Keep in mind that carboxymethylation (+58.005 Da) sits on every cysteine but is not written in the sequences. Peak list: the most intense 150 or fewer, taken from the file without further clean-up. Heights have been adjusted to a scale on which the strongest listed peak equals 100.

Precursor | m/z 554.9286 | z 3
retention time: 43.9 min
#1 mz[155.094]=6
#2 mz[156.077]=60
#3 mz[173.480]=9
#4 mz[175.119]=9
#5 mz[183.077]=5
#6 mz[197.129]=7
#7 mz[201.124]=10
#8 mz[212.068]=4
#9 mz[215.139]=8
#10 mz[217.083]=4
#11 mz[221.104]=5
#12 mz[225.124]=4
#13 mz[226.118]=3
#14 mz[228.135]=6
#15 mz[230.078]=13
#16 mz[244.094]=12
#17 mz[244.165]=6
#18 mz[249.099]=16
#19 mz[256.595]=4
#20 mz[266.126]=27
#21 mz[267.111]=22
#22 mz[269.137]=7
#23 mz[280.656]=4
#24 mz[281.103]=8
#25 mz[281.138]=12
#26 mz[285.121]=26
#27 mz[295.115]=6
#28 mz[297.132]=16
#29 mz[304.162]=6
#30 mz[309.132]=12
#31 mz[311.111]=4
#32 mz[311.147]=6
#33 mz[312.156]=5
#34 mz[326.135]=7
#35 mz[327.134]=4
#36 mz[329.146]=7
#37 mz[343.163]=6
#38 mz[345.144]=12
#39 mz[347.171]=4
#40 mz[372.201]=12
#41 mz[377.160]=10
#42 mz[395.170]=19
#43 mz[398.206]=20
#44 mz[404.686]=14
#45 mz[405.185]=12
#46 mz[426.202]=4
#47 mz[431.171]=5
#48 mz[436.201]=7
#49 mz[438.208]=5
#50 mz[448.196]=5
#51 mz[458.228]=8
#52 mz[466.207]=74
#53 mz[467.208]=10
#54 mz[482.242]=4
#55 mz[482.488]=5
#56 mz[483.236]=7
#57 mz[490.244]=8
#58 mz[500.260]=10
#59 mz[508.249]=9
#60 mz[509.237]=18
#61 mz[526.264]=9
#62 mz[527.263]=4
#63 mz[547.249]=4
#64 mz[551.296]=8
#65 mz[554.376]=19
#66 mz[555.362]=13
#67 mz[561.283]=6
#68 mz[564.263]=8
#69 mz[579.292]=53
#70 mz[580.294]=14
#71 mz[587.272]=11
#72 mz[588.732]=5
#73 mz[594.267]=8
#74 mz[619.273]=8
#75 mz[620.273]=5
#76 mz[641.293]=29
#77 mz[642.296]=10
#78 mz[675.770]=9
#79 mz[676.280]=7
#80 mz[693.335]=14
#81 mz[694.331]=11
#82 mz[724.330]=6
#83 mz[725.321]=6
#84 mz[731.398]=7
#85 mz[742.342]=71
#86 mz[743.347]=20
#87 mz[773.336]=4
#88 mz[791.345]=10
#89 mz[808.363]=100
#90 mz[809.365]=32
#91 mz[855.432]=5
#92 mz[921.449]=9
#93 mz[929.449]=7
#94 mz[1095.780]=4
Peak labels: [(156.08, "y1"), (285.12, "y2"), (398.21, "y3"), (526.26, "y4"), (641.29, "y5"), (742.34, "y6"), (855.43, "y7"), (266.13, "b2"), (395.17, "b3"), (466.21, "b4"), (579.29, "b5"), (693.34, "b6"), (347.17, "b6++"), (808.36, "b7"), (404.69, "b7++"), (921.45, "b8"), (267.11, "y2-H2O"), (509.24, "y4-NH3"), (724.33, "y6-H2O"), (725.32, "y6-NH3"), (249.10, "b2-NH3"), (377.16, "b3-H2O"), (448.20, "b4-H2O"), (561.28, "b5-H2O"), (551.30, "a5"), (197.13, "int(LT-H2O)"), (215.14, "int(LT)"), (217.08, "int(TD)"), (228.14, "int(LN)"), (230.08, "int(ND)"), (244.09, "int(DQ)"), (327.13, "int(TDQ-H2O)"), (329.15, "int(QEA)"), (343.16, "int(LND)"), (345.14, "int(TDQ)"), (458.23, "int(LTDQ)"), (405.19, "b7++ 13C"), (467.21, "b4 13C"), (527.26, "y4 13C"), (580.29, "b5 13C"), (642.30, "y5 13C"), (743.35, "y6 13C"), (809.37, "b7 13C")]
Possible sequences:
#1 HQEALNDLTDQLEH (prob. 99%)
PTMs: none
Molecular formula: C69H107N21O27
Bonds covered: 12 of 13
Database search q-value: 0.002
From protein: Paramyosin (MEDL_24660, A0A8S3RM96)
Position in protein: 122-135
Organism: Mytilus edulis
Cleavage: one end was not made by the enzyme

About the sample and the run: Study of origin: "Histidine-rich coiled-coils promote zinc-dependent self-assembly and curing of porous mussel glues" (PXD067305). Species of origin: Mytilus edulis. Digested with trypsin. Recorded on Orbitrap Fusion.